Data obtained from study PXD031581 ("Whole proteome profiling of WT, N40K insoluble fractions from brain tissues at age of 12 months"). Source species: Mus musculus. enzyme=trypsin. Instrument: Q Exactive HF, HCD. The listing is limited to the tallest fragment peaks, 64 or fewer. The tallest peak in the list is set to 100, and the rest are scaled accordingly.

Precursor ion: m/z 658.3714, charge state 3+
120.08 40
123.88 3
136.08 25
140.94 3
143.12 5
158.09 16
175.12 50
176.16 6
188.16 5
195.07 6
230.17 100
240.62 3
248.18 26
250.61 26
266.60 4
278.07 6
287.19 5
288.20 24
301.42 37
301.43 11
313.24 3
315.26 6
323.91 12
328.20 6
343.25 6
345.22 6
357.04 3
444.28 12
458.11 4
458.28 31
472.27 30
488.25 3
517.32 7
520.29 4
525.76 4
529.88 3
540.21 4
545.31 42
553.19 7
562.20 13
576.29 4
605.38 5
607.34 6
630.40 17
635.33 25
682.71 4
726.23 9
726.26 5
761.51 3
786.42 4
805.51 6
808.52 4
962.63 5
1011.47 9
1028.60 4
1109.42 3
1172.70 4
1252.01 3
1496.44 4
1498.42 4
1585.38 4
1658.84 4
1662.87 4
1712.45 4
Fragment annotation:
imm. F	120.08
imm. Y	136.08
y1-NH3	158.09
y1	175.12
intact tag	230.17
b1	287.19
y2	288.20
y3-NH3	328.20
y3	345.22
a3	444.28
b3	472.27
int YFND	540.21
y5	605.38
a4	607.34
b4	635.33
y6	962.63
b7	1011.47
Putative peptide: (tmt)-GGQYFNDK(tmt)FIGLR
Estimated probability: 99%
Other possibilities: none
Molecular formula: C86[13C]8H143N21[15N]2O23
Monoisotopic mass: 1972.0936 Da
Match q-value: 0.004
Protein's organism: Mus musculus
Residues the ladder does not order: G2-Q3, F5-D7, F9-I10